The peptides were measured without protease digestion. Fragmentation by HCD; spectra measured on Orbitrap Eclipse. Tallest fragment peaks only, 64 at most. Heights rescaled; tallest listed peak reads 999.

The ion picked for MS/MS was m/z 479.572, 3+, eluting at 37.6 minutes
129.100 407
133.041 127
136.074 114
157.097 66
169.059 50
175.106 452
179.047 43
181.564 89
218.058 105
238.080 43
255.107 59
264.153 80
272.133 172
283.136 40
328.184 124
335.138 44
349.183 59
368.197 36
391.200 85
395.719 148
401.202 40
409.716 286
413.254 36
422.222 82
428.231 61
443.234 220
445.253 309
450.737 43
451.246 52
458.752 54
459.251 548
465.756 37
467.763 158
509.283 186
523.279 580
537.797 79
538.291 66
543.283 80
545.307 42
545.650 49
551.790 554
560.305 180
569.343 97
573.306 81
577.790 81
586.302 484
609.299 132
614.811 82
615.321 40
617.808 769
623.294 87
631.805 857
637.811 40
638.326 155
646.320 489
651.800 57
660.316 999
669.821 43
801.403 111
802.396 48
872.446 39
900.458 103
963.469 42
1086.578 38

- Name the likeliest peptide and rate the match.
  RDVRQYVQGC[+57.0215]GV
How sure: near certain, 99%

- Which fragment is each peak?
  175.106 -> y2; 335.138 -> y3; 272.133 -> b2; 264.153 -> b4++; 328.184 -> b5++; 409.716 -> b6++; 459.251 -> b7++; 523.279 -> b8++; 551.790 -> b9++; 631.805 -> b10++; 660.316 -> b11++; 157.097 -> y2-H2O; 255.107 -> b2-NH3; 801.403 -> b6-NH3; 401.202 -> b6-NH3++; 900.458 -> b7-NH3; 450.737 -> b7-NH3++; 623.294 -> b10-NH3++; 651.800 -> b11-NH3++; 218.058 -> int GC[+57.0215]; 133.041 -> imm(C(cam)); 136.074 -> imm(Y)

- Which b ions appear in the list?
  b2, b4, b5, b6, b7, b8, b9, b10 and b11.

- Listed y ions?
  y2 and y3.

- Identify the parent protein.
  Lysozyme C (LYZ, P61626), residues 137 to 148.